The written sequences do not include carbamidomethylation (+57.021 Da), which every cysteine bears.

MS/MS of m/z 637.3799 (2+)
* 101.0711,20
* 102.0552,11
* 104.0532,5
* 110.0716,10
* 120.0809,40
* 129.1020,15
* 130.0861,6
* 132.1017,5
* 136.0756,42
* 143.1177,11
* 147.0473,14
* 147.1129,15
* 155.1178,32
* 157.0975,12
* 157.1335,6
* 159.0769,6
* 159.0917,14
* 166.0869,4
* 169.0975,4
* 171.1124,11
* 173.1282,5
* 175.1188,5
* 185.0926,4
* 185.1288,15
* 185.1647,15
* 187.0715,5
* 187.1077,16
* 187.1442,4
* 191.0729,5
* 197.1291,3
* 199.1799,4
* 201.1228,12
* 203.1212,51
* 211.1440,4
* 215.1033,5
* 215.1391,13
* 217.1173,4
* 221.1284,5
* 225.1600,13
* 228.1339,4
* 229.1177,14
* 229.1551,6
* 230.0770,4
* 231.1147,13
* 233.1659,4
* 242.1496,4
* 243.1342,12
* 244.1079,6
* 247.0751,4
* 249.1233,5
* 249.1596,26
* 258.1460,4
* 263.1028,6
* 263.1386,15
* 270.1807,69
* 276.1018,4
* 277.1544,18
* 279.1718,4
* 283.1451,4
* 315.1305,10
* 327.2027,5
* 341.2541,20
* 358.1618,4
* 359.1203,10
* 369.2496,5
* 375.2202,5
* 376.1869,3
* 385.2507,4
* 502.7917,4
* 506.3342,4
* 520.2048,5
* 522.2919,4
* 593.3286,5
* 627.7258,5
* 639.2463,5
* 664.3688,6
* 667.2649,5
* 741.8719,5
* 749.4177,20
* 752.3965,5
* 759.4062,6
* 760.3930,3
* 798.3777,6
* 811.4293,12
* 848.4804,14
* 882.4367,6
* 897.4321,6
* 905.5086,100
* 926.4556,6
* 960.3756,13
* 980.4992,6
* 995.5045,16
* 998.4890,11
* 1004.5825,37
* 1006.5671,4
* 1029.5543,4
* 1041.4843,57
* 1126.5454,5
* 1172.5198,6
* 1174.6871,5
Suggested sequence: VGLVGVDQFLVK
Chance of being right: 99%
Mods: none; Elemental formula: C60H100N14O16; Calculated mass: 1272.7442 Da; Precursor mass error: +0.8 ppm; Intensity explained: 34%; Backbone bonds with an ion: 8 of 11; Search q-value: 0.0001; Order not shown by the fragments: D7-Q8, F9-V11
Matched peaks:
imm(Q): 101.0711
imm(F): 120.0809
a2: 129.1020
y1-NH3: 130.0861
y1: 147.1129
b2: 157.0975
y2-NH3: 229.1551
b3: 270.1807
int. GLVG: 327.2027
y3-H2O: 341.2541
b4: 369.2496
y9++: 502.7917
y4: 506.3342
y6: 749.4177
y7: 848.4804
y8: 905.5086
y9: 1004.5825
y11: 1174.6871

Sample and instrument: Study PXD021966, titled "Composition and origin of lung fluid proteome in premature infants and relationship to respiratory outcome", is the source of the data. The biological material was derived from Homo sapiens. Experimental condition: material: tracheal aspirate; clinical group: intubated premature infant with lung injury. Digestion enzyme: trypsin. Fragmentation was carried out by HCD, with Q Exactive as the instrument.